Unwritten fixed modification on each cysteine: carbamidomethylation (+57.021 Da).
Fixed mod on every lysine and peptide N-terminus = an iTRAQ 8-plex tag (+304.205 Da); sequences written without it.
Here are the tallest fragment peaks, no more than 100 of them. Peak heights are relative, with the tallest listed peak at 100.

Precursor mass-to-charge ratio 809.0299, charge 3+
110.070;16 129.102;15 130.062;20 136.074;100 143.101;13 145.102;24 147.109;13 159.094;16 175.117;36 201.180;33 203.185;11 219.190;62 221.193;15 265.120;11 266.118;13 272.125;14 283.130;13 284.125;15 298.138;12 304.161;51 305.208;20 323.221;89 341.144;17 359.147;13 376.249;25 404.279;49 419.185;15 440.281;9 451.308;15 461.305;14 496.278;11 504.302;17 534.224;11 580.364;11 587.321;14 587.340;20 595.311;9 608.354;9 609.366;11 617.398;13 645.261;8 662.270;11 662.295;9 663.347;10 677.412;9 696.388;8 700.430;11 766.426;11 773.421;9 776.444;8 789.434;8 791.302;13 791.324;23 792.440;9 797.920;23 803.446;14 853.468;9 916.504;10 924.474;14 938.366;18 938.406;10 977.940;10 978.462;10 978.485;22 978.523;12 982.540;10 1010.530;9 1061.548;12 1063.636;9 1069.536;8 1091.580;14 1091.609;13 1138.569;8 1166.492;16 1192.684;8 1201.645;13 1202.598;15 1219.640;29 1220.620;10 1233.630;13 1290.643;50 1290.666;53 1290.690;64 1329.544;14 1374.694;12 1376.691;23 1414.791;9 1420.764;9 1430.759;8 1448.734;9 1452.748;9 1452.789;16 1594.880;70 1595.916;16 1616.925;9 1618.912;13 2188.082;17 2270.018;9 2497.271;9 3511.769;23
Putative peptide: ASSLYSSYNEIDEQDN[Deamidated]ER (uncertain)
Measured neutral mass: 2424.068 Da
Labelled peaks: 136.074 immonium Y, 304.161 y2, 175.117 y1, 376.249 b1, 791.324 y6, 419.185 y3, 534.224 y4, 662.270 y5, 938.406 y15^2

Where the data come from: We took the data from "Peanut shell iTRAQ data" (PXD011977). Sample species: Arachis hypogaea. The sample: run type: fraction series; material: shell; extract: high-pH reversed-phase peptide fraction; itraq channels: mixed treatment conditions. Enzyme used for proteolysis: trypsin. Acquisition was done on TripleTOF 5600.